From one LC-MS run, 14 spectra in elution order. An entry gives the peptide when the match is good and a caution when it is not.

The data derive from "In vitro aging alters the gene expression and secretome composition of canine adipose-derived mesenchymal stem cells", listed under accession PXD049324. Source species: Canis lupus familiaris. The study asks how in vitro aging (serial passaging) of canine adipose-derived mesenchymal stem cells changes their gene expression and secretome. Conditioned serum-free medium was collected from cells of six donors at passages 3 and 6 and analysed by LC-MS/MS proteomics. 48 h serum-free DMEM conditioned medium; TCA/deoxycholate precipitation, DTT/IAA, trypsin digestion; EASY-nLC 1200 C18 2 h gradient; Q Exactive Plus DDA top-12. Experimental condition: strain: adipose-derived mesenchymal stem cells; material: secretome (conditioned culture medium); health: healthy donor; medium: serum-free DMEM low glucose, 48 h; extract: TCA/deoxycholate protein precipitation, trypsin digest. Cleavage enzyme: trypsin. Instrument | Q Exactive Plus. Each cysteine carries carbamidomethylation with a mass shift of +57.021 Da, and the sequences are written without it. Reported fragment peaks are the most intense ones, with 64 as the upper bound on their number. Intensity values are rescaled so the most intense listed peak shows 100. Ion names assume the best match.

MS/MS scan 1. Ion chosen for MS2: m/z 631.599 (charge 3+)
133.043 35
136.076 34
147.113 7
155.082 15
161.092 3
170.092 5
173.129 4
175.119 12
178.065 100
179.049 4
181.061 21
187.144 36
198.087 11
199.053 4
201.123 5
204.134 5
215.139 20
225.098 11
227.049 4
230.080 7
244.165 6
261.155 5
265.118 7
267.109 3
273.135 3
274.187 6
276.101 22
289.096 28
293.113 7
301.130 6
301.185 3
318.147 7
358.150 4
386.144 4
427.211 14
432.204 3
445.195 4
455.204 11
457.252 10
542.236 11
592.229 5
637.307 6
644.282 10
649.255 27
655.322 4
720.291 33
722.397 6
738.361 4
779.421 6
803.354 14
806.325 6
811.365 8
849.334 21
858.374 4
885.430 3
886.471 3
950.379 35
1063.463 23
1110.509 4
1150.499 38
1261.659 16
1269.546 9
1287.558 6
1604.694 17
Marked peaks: {"179.05": "y1", "276.10": "y2", "432.20": "y3", "592.23": "y4", "649.26": "y5", "720.29": "y6", "849.33": "y7", "950.38": "y8", "1063.46": "y9", "1150.50": "y10", "1287.56": "y11", "644.28": "y11^2", "1604.69": "y14", "289.10": "b2", "1269.55": "y11-18", "858.37": "y15-17^2", "133.04": "a1", "155.08": "internal PG", "173.13": "internal SL-28", "187.14": "internal LT-28", "201.12": "internal SL", "215.14": "internal LT", "225.10": "internal HS", "273.14": "internal YH-28", "301.13": "internal YH", "318.15": "internal PGY", "358.15": "internal GYH", "445.20": "internal AGCR", "455.20": "internal PGYH", "542.24": "internal PGYHS", "655.32": "internal PGYHSL", "136.08": "Imm-Y"}
Peptide matches:
1. CQPGYHSLTEAGCRPC - 99%
Chemical formula: C76H117N25O26S3
Matched intensity: 61%

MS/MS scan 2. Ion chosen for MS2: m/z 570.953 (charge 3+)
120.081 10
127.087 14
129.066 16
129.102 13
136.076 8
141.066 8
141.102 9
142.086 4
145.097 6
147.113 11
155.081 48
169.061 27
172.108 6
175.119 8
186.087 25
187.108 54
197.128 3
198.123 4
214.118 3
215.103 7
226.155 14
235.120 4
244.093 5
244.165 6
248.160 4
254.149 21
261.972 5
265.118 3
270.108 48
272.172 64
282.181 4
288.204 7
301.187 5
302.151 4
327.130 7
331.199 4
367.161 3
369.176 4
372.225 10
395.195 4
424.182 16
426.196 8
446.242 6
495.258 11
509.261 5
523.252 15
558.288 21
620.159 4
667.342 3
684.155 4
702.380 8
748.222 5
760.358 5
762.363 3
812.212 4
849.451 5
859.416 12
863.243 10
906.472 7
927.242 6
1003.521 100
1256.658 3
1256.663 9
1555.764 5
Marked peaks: -
Peptide matches: no confident match

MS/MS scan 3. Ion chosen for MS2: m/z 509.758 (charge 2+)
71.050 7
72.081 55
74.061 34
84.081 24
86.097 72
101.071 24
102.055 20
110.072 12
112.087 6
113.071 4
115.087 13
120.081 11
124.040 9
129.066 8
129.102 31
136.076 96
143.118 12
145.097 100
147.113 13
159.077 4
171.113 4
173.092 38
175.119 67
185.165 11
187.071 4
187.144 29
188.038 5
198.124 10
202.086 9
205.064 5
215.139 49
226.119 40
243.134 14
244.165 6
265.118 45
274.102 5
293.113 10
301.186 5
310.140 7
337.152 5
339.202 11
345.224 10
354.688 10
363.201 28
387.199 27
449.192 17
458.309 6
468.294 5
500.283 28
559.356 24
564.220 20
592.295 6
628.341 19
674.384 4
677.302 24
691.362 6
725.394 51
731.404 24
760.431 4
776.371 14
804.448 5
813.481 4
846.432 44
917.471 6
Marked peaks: {"175.12": "y1", "345.22": "y3", "458.31": "y4", "559.36": "y5", "674.38": "y6", "731.40": "y7", "846.43": "y8", "917.47": "y9", "173.09": "b2", "74.06": "a1", "145.10": "a2", "274.10": "internal GDT", "86.10": "Imm-L/I", "112.09": "Imm-R-17"}
Peptide matches:
1. TADGDTLGLR - 90%
Chemical formula: C41H71N13O17
Matched intensity: 33%

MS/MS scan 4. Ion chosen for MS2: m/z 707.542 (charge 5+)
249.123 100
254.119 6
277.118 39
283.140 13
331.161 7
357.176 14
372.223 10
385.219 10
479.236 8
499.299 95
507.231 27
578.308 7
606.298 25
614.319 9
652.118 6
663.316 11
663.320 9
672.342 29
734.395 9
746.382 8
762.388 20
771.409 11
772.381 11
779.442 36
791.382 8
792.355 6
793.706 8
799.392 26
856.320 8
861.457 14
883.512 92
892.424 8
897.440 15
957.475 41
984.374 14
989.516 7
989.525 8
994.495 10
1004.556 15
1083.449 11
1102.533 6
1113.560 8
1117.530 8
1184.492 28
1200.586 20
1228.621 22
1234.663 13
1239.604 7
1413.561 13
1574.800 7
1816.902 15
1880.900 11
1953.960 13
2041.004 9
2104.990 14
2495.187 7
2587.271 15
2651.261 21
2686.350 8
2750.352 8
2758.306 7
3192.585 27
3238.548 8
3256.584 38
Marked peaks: {"499.30": "y4", "614.32": "y5", "883.51": "y7", "1234.66": "y10", "746.38": "y12^2", "1880.90": "y15", "2104.99": "y17", "2495.19": "y20", "2651.26": "y22", "2750.35": "y23", "3256.58": "y28", "652.12": "y28^5", "277.12": "b2", "385.22": "y3-17", "1574.80": "y13-64", "1816.90": "y15-64", "1953.96": "y16-64", "2041.00": "y17-64", "2587.27": "y22-64", "2686.35": "y23-64", "3192.59": "y28-64", "3238.55": "y28-18", "249.12": "a2", "283.14": "internal PGQ", "507.23": "internal PGQSH", "606.30": "internal PGQSHV"}
Peptide matches:
1. FEPGQSHVGVVQYSHNQM(+15.99)QEHVDLRDPNIR selected as M+1 - 85%
Chemical formula: C151H230N48O49S
Matched intensity: 56%
Protein match: Collagen alpha-1(VI) chain (COL6A1, A0A8C0Z1U8)

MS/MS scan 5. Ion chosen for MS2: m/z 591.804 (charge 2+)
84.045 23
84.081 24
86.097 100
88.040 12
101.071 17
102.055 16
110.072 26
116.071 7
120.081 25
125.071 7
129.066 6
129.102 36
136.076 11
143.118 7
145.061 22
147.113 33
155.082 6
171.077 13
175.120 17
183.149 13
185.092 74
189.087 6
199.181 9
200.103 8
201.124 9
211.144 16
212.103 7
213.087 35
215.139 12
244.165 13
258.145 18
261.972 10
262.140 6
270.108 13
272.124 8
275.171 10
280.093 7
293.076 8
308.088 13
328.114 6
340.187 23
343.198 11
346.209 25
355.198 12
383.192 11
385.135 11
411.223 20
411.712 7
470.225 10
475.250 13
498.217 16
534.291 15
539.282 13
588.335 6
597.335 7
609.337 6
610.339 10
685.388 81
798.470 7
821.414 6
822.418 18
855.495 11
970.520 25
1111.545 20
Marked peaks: {"147.11": "y1", "275.17": "y2", "346.21": "y3", "475.25": "y4", "588.34": "y5", "685.39": "y6", "343.20": "y6^2", "798.47": "y7", "855.50": "y8", "970.52": "y9", "534.29": "y10^2", "213.09": "b2", "328.11": "b3", "385.14": "b4", "498.22": "b5", "129.10": "y1-18", "258.15": "y2-17", "88.04": "a1", "185.09": "a2", "470.23": "a5", "183.15": "internal LP-28", "200.10": "internal AQ", "211.14": "internal LP", "270.11": "internal PN(+0.98)G", "340.19": "internal PLE", "383.19": "internal PN(+0.98)GL", "411.22": "internal PLEA", "539.28": "internal PLEAQ", "84.05": "Imm-E-18", "84.08": "Imm-K-17", "86.10": "Imm-L/I", "101.07": "Imm-Q", "102.06": "Imm-E"}
Peptide matches:
1. DPN(+0.98)GLPLEAQK - 99%
Chemical formula: C51H83N13O19
Matched intensity: 69%

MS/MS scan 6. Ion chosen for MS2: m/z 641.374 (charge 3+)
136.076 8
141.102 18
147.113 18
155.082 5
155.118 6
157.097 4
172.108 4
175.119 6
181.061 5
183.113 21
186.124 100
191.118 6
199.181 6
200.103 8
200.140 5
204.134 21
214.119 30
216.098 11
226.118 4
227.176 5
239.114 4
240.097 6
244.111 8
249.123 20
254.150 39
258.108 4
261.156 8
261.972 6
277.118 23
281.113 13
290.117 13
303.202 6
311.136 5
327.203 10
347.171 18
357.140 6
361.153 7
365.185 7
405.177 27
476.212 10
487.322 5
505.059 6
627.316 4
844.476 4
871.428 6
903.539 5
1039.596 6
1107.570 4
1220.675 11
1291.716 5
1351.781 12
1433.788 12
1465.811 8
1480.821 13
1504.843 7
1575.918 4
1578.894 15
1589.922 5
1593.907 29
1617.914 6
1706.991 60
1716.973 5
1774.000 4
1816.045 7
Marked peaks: {"147.11": "y1", "204.13": "y2", "303.20": "y3", "487.32": "y5", "1039.60": "y10", "1351.78": "y13", "1480.82": "y14", "1593.91": "y15", "1706.99": "y16", "903.54": "y17^2", "214.12": "b2", "327.20": "b3", "1433.79": "b13", "1617.91": "b15", "1716.97": "b16", "1774.00": "b17", "186.12": "a2", "1589.92": "a15", "157.10": "internal GV", "199.18": "internal LL-28", "227.18": "internal LL"}
Peptide matches:
1. NVLLEGVRPSRPDALVGK selected as M+2 - 99%
Chemical formula: C84H146N26O25
Matched intensity: 47%
Protein match: Complement C3 (C3, A0A8C0NYP3)

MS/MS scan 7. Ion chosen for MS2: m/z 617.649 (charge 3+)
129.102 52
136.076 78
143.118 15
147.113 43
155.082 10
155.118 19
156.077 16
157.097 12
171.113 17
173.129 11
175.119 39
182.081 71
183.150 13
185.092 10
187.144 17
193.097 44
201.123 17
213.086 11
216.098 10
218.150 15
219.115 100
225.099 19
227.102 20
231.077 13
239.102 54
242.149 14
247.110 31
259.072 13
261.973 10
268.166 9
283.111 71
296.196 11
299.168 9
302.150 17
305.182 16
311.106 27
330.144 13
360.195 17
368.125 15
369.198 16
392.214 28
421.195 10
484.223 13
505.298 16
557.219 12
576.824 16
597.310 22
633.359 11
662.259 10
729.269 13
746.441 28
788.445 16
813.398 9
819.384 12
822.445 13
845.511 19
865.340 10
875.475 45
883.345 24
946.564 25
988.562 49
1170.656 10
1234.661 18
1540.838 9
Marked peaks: {"147.11": "y1", "218.15": "y2", "305.18": "y3", "392.21": "y4", "505.30": "y5", "633.36": "y6", "746.44": "y7", "845.51": "y8", "946.56": "y9", "1170.66": "y11", "1540.84": "y15", "311.11": "b2", "368.13": "b3", "129.10": "y1-18", "201.12": "y2-17", "576.82": "y11-18^2", "247.11": "b2-64", "283.11": "a2", "136.08": "Imm-Y"}
Peptide matches:
1. M(+15.99)YGVVDSHTVLQISSAK - 99%
Chemical formula: C80H131N21O27S
Matched intensity: 36%

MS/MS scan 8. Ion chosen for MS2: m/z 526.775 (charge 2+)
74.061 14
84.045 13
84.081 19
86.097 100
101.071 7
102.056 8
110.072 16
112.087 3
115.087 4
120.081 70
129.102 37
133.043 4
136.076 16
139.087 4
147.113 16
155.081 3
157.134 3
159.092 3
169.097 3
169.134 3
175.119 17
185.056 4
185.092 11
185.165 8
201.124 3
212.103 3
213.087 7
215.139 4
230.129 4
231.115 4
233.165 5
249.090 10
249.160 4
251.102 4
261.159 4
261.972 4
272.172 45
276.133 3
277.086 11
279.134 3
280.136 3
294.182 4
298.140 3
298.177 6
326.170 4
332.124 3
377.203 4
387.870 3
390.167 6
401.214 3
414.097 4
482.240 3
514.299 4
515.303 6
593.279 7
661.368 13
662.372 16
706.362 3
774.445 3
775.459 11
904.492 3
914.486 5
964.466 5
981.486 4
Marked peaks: {"175.12": "y1", "272.17": "y2", "401.21": "y3", "514.30": "y4", "661.37": "y5", "774.45": "y6", "277.09": "b2", "390.17": "b3", "213.09": "b2-64", "326.17": "b3-64", "249.09": "a2", "233.17": "internal IF-28", "261.16": "internal IF", "84.05": "Imm-E-18", "86.10": "Imm-L/I", "102.06": "Imm-E", "112.09": "Imm-R-17", "120.08": "Imm-F", "515.30": "y4 isotope", "662.37": "y5 isotope"}
Peptide matches:
1. M(+15.99)EIFLEPR selected as M+2 - 90%
Chemical formula: C47H75N11O14S
Matched intensity: 55%
Protein match: Vascular cell adhesion protein 1 (VCAM1, Q28260)

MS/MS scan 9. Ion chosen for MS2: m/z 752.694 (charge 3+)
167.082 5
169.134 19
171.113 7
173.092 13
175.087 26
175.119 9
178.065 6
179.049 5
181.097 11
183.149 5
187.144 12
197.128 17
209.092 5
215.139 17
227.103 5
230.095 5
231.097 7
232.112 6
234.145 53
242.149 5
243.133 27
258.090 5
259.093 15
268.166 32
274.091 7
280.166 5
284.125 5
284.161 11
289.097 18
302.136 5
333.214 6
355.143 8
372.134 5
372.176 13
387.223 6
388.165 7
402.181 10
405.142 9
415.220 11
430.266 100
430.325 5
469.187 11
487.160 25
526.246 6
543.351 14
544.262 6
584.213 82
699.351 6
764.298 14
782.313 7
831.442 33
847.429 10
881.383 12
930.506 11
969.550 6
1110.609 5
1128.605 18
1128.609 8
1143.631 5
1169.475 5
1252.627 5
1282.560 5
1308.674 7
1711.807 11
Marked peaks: {"234.15": "y2", "333.21": "y3", "430.27": "y4", "543.35": "y5", "831.44": "y7", "930.51": "y8", "1128.61": "y10", "1711.81": "y15", "173.09": "b2", "415.22": "b4", "544.26": "b5", "268.17": "b3-18", "526.25": "b5-18", "387.22": "a4", "284.16": "internal PVS", "355.14": "internal PPC", "372.13": "internal PCN", "372.18": "internal LEE", "388.17": "internal VCQ", "402.18": "internal CQL", "469.19": "internal PPCN", "487.16": "internal PCND", "584.21": "internal PPCND", "699.35": "internal PTVCQL"}
Peptide matches:
1. ATLEEPPCNDPTVCQLPVSK selected as M+1 - 99%
Chemical formula: C95H155N25O34S2
Matched intensity: 56%

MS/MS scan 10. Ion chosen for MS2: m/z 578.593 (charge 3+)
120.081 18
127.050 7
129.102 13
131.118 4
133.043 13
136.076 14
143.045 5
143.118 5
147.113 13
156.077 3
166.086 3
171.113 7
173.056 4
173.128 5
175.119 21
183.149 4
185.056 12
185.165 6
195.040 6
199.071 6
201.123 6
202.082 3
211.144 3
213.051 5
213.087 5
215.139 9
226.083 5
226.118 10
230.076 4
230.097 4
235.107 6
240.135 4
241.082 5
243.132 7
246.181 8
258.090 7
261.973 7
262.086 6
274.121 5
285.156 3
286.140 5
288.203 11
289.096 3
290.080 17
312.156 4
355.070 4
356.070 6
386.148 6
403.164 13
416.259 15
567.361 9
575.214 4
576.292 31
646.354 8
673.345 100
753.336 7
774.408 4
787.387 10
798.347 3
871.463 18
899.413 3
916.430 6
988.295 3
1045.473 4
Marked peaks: {"175.12": "y1", "288.20": "y2", "416.26": "y3", "576.29": "y4", "673.35": "y5", "787.39": "y6", "916.43": "y7", "1045.47": "y8", "173.06": "b2", "286.14": "b3", "575.21": "b5", "386.15": "internal PCQ", "403.16": "internal LCE", "133.04": "Imm-C(cam)"}
Peptide matches:
1. GDLCELEENPCQLR selected as M+1 - 99%
Chemical formula: C69H113N21O27S2
Matched intensity: 42%

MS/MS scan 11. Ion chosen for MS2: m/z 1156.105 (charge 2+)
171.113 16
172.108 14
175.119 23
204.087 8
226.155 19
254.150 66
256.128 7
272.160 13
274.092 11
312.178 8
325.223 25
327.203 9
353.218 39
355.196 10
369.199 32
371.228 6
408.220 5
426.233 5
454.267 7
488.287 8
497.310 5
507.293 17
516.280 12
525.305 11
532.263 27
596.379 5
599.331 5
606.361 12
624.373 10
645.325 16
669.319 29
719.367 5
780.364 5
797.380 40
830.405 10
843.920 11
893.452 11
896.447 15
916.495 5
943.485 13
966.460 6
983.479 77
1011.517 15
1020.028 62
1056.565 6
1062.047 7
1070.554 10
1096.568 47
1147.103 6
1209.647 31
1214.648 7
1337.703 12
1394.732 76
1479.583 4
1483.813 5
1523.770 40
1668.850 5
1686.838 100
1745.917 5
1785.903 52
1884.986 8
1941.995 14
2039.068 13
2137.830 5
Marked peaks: {"175.12": "y1", "312.18": "y2", "369.20": "y3", "532.26": "y4", "669.32": "y5", "797.38": "y6", "896.45": "y7", "983.48": "y8", "1096.57": "y9", "1209.65": "y10", "1337.70": "y11", "1394.73": "y12", "1523.77": "y13", "1686.84": "y14", "843.92": "y14^2", "1785.90": "y15", "893.45": "y15^2", "1884.99": "y16", "2039.07": "y18", "1020.03": "y18^2", "1070.55": "y19^2", "171.11": "b2", "272.16": "b3", "426.23": "b5", "525.31": "b6", "624.37": "b7", "1214.65": "b12", "1942.00": "b18", "780.36": "y6-17", "966.46": "y8-17", "1011.52": "y18-17^2", "1062.05": "y19-17^2", "254.15": "b3-18", "408.22": "b5-18", "507.29": "b6-18", "606.36": "b7-18", "497.31": "a6", "596.38": "a7", "1147.10": "parent-17^2", "256.13": "internal TPG", "353.22": "internal PGVV", "355.20": "internal TPGV", "516.28": "internal PGVVY", "645.33": "internal PGVVYE"}
Peptide matches:
1. GLTPGVVYEGQLISVQHYGHR selected as M+1 - 99%
Chemical formula: C104H160N30O30
Matched intensity: 86%
Protein match: Fibronectin (FN1, Q28275)

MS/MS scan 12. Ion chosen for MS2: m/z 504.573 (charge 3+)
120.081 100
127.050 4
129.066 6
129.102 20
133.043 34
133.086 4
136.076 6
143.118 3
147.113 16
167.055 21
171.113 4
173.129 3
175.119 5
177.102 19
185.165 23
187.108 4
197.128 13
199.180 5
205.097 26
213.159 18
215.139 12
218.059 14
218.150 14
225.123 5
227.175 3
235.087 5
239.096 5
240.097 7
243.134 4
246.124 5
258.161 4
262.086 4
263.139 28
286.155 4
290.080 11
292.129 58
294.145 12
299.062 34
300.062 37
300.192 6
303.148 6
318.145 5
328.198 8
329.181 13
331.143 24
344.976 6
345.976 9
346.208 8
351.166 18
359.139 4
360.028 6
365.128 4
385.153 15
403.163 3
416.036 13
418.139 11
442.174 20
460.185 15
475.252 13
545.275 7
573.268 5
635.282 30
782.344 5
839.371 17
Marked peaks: {"147.11": "y1", "218.15": "y2", "346.21": "y3", "475.25": "y4", "635.28": "y5", "318.15": "y5^2", "782.34": "y6", "839.37": "y7", "243.13": "b2", "403.16": "b3", "460.19": "b4", "573.27": "b5", "129.10": "y1-18", "328.20": "y3-18", "329.18": "y3-17", "225.12": "b2-18", "385.15": "b3-18", "442.17": "b4-18", "215.14": "a2", "545.28": "a5", "331.14": "internal ICG", "365.13": "internal GFC", "418.14": "internal CEQ", "120.08": "Imm-F", "133.04": "Imm-C(cam)"}
Peptide matches:
1. EICGLVGFCEQAK selected as M+1 - 99%
Chemical formula: C64H103N17O21S2
Matched intensity: 47%

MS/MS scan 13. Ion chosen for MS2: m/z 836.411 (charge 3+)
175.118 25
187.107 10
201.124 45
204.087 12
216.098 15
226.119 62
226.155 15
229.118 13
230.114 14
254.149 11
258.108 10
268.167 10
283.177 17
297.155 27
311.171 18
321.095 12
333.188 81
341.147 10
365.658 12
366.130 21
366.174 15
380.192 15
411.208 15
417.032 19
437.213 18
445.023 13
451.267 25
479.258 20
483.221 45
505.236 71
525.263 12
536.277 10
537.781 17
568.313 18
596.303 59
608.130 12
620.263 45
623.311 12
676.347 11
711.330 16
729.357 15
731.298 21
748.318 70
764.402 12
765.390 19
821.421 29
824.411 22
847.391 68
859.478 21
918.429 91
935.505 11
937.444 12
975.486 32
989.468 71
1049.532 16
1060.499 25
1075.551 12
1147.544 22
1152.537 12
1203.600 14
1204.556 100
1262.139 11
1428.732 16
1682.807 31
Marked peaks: {"175.12": "y1", "333.19": "y3", "505.24": "y5", "620.26": "y6", "748.32": "y7", "847.39": "y8", "918.43": "y9", "989.47": "y10", "1060.50": "y11", "1147.54": "y12", "1204.56": "y13", "729.36": "y16^2", "1682.81": "y19", "229.12": "b2", "525.26": "b6", "711.33": "b8", "824.41": "b9", "1049.53": "b12", "1203.60": "b14", "216.10": "y4-17^2", "731.30": "y7-17", "365.66": "y7-18^2", "201.12": "a2", "226.12": "internal PGA", "230.11": "internal SAA", "254.15": "internal PGV", "258.11": "internal AGE", "268.17": "internal LPG", "297.16": "internal PGAA", "311.17": "internal GPGV", "380.19": "internal PAGPG", "479.26": "internal PAGPGV", "483.22": "internal PGAAGE"}
Peptide matches:
1. DLPGAAGELPAGPGVGSAAAVQDGDGTR selected as M+1 - 99%
Chemical formula: C104H168N32O40
Matched intensity: 68%
Protein match: Protein 4.1 (EPB41L2, A0A8C0Q4T3)

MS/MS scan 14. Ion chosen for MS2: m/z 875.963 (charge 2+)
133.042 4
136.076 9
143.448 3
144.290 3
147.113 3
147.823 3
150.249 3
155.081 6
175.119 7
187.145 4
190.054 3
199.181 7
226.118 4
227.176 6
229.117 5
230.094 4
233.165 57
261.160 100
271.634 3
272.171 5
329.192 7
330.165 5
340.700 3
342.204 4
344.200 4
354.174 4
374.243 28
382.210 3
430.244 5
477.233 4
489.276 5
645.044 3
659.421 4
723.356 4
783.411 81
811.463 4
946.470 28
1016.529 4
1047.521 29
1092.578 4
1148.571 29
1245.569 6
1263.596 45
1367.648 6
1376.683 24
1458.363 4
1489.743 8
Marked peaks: {"175.12": "y1", "272.17": "y2", "329.19": "y3", "430.24": "y4", "783.41": "y7", "946.47": "y8", "1047.52": "y9", "1148.57": "y10", "1263.60": "y11", "1376.68": "y12", "261.16": "b2", "374.24": "b3", "1245.57": "y11-18", "233.17": "a2", "155.08": "internal GP", "199.18": "internal II-28", "226.12": "internal PQ", "227.18": "internal II", "229.12": "internal ID", "330.17": "internal IDT", "342.20": "internal IID", "354.17": "internal PQQ", "136.08": "Imm-Y"}
Peptide matches:
1. IFIIDTTYPQQTGPR selected as M+1 - 99%
Chemical formula: C80H124N20O24
Matched intensity: 84%
Protein match: Fibroblast activation protein alpha (FAP, A0A8C0NKP1)